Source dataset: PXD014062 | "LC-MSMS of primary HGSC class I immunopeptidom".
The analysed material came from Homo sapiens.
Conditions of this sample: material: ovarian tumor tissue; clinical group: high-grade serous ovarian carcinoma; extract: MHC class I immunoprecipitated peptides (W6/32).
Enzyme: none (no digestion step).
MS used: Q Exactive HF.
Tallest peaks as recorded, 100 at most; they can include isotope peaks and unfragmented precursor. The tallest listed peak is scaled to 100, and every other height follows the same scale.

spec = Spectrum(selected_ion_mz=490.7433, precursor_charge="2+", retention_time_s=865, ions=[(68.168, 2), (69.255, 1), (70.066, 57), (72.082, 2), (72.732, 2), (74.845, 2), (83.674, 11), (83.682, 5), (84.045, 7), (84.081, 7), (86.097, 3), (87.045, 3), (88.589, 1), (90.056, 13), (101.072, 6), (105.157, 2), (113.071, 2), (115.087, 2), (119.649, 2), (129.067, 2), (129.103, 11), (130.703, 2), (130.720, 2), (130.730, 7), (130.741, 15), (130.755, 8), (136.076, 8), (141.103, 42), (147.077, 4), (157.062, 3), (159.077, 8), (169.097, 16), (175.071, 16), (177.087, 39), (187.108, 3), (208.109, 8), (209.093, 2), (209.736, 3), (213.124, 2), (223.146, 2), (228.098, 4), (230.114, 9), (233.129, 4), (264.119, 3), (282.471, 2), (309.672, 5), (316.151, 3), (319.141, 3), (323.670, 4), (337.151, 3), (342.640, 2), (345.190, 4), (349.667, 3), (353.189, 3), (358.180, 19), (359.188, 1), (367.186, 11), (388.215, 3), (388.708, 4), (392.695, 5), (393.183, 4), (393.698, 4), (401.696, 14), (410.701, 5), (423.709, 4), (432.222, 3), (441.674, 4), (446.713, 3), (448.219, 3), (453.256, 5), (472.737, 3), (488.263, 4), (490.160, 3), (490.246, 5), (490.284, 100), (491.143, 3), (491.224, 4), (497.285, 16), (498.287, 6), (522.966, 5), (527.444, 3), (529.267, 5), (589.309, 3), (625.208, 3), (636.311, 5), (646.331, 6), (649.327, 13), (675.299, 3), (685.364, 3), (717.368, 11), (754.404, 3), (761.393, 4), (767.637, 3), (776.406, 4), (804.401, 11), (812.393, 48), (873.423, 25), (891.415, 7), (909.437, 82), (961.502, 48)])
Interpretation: APYRTQSSA
Certainty: firm
Formula: C41H65N13O15 | Theoretical neutral mass: 979.4723 Da | Bonds covered: 8 of 8 | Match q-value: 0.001 | Protein: RNA-binding protein 14 (RBM14, Q96PK6) | Position in protein: 514-522 | Precursor neutral mass: 979.472 Da
What each peak is: {"70.066": "imm P", "84.045": "imm Q-NH3", "90.056": "y1", "101.072": "imm Q", "136.076": "imm Y", "141.103": "a2", "147.077": "internal SS-CO", "157.062": "internal SS-H2O", "159.077": "y2-H2O", "169.097": "b2", "175.071": "internal SS", "177.087": "y2", "230.114": "internal TQ", "264.119": "y3", "359.188": "b6(2+)", "446.713": "y8-NH3(2+)", "488.263": "b4", "589.309": "b5", "646.331": "internal PYRTQ", "649.327": "y6", "717.368": "b6", "776.406": "a7", "804.401": "b7", "812.393": "y7", "873.423": "b8-H2O", "909.437": "y8"}